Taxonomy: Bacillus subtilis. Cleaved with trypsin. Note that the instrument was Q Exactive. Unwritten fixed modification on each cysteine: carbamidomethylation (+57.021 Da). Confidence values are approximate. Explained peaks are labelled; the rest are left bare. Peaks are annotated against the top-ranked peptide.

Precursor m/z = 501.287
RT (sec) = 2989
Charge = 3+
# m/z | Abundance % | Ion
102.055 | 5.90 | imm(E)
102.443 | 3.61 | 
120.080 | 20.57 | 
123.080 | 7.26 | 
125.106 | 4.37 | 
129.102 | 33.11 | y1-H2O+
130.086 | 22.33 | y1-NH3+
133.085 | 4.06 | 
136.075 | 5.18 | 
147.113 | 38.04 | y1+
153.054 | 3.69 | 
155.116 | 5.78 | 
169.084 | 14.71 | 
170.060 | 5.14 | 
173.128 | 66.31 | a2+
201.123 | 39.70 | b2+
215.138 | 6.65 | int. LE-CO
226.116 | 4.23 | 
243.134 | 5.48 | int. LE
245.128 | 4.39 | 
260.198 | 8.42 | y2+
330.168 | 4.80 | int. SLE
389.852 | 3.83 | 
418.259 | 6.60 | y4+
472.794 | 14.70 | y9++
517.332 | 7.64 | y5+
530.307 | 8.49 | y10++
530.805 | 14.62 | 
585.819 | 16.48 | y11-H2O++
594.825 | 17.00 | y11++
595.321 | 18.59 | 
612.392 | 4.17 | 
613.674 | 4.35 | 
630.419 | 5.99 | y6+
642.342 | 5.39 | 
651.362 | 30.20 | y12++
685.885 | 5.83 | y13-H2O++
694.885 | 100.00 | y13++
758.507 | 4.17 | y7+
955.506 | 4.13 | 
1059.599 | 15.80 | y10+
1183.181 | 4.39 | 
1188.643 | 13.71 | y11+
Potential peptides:
1. LSLEDGEKLVSALK | 99%
Modifications: none
Explained intensity: 77%
Bond coverage: 11 of 13
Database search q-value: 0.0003
Observed mass: 1500.839 Da
Order not fixed by the main ion series: G6-E7, S11-A12